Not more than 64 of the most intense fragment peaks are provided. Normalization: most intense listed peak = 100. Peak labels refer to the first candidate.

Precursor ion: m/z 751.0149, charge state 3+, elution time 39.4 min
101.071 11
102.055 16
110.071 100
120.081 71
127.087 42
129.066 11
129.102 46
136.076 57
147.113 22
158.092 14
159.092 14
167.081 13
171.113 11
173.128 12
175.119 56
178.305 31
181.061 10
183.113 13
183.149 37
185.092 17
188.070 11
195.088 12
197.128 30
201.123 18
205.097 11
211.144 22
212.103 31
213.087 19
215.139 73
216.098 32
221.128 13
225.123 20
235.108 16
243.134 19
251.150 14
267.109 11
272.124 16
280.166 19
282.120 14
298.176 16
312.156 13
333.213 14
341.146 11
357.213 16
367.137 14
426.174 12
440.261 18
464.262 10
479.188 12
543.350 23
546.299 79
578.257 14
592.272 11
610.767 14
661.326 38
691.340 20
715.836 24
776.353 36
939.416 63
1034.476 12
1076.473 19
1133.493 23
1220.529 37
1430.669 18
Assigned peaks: y1 at 175.119 | y6 at 546.299 | y7 at 661.326 | y8 at 776.353 | y9 at 939.416 | y10 at 1076.473 | y11 at 1133.493 | y12 at 1220.529 | y12^2+ at 610.767 | y14 at 1430.669 | y14^2+ at 715.836 | b2 at 243.134 | y1-NH3 at 158.092 | b2-H2O at 225.123 | b3-H2O at 312.156 | a1 at 102.055 | a2 at 215.139 | internal LS-CO at 173.128 | internal LS-H2O at 183.113 | internal PL-CO at 183.149 | internal DP-CO at 185.092 | internal GH at 195.088 | internal LS at 201.123 | internal PL at 211.144 | internal DP at 213.087 | internal SQ at 216.098 | internal PLS-H2O at 280.166 | internal SGH at 282.120 | internal PLS at 298.176 | Q immonium at 101.071 | H immonium at 110.071 | F immonium at 120.081 | Y immonium at 136.076
Putative peptide: ELSQTFDPLSGHYDDGGVSAR
Assignment confidence: 0.99
Runners-up: none close
Modifications: none
Elemental formula: C96H143N27O36
Mass error: +1.8 ppm
Intensity explained: 66%
Observed mass: 2250.023 Da

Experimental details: Origin (species): Scylla paramamosain. Proteins were cut into peptides with trypsin. MS/MS on Orbitrap Fusion Lumos, fragmentation by HCD.